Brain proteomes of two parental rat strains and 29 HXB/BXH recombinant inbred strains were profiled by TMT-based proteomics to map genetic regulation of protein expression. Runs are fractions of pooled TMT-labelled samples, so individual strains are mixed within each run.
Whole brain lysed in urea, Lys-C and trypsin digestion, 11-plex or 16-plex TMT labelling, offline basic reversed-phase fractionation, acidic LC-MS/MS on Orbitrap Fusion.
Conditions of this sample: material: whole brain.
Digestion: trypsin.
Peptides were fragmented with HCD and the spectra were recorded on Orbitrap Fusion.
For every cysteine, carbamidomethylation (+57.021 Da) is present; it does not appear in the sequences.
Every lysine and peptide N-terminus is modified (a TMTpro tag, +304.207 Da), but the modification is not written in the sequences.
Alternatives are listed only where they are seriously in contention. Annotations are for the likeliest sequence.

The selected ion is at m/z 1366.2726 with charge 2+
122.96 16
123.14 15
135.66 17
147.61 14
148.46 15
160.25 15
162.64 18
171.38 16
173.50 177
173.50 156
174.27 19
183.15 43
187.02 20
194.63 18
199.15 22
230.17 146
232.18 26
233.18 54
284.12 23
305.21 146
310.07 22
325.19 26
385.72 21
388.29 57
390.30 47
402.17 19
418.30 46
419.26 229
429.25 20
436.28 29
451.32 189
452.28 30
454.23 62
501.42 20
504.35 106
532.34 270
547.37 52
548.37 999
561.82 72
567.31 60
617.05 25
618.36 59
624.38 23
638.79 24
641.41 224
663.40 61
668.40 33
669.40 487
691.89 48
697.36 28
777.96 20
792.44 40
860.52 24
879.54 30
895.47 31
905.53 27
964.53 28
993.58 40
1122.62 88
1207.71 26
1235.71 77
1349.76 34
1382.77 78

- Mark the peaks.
  m/z 305.21: intact tag
m/z 325.19: int. PLN
m/z 419.26: b1
m/z 429.25: int. FPLA
m/z 451.32: y1
m/z 454.23: int. PLNE
m/z 504.35: a2
m/z 532.34: b2
m/z 548.37: y2
m/z 567.31: int. PLNEL
m/z 641.41: a3
m/z 663.40: y3
m/z 669.40: b3
m/z 691.89: b9^2
m/z 792.44: y4
m/z 879.54: b5
m/z 905.53: y5
m/z 993.58: b6
m/z 1122.62: b7
m/z 1207.71: a8
m/z 1235.71: b8
m/z 1349.76: y9
m/z 1382.77: b9

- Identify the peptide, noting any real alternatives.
  NLHPLNELFPLAYIEDPK
How sure: confident
Next best: -